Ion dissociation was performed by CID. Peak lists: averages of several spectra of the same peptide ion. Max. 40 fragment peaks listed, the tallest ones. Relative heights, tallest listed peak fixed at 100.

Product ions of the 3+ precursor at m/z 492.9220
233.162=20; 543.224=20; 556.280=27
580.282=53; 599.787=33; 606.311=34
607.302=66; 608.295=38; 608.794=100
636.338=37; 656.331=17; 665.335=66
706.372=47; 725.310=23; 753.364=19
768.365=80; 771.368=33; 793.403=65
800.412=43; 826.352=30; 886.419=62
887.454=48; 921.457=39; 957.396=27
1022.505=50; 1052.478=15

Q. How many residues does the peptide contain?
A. 13 residues in total.

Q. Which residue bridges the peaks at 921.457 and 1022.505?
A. Observed difference: 101.048. Matching residue: threonine (T). Residue mass: 101.048.

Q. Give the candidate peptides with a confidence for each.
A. FIGHTQSVDTMLK 99%

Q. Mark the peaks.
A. 233.162 -> a2 | 556.280 -> b5 | 580.282 -> y10^2 | 599.787 -> y11-H2O^2 | 607.302 -> y5 | 608.295 -> y5 iso1 | 608.794 -> y11^2 | 656.331 -> y12-H2O^2 | 665.335 -> y12^2 | 706.372 -> y6 | 753.364 -> b7-H2O | 771.368 -> b7 | 793.403 -> y7 | 921.457 -> y8 | 1022.505 -> y9

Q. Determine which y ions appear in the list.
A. y5, y6, y7, y8, y9, y10, y11 and y12.